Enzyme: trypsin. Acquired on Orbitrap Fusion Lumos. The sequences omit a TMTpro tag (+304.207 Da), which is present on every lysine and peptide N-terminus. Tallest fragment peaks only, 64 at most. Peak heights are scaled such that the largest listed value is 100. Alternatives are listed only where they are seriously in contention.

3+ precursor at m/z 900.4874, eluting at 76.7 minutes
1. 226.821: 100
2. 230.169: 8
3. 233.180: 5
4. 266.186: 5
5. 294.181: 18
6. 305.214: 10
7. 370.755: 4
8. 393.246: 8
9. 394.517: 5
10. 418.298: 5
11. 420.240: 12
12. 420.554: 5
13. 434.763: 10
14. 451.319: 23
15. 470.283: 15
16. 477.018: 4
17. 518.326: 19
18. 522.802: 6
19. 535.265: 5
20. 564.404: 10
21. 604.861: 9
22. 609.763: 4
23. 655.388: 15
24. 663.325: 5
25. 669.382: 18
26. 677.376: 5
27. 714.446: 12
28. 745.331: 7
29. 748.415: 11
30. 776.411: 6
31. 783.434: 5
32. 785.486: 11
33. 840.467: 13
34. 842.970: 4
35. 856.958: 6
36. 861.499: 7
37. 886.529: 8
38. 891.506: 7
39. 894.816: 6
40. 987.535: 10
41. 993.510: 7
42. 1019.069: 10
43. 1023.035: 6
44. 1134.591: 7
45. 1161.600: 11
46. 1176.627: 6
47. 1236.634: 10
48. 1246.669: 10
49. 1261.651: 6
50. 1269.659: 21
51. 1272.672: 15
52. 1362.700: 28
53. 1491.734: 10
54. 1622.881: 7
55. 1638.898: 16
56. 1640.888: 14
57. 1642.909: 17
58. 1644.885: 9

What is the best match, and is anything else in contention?
N[Deamidated]DQLKEPMFFGQPVNVAR
Match confidence: 0.99
Other possibilities: none in contention

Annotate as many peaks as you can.
305.21 -> intact tag, 420.24 -> b1, 535.27 -> b2, 604.86 -> b5 2+, 655.39 -> y6, 663.33 -> b3, 669.38 -> b6 2+, 748.42 -> a4, 776.41 -> b4, 783.43 -> y7, 840.47 -> y8, 856.96 -> b9 2+, 894.82 -> p-NH3 3+, 987.54 -> y9, 1019.07 -> y15 2+, 1023.04 -> b12 2+, 1134.59 -> y10, 1362.70 -> y12, 1491.73 -> y13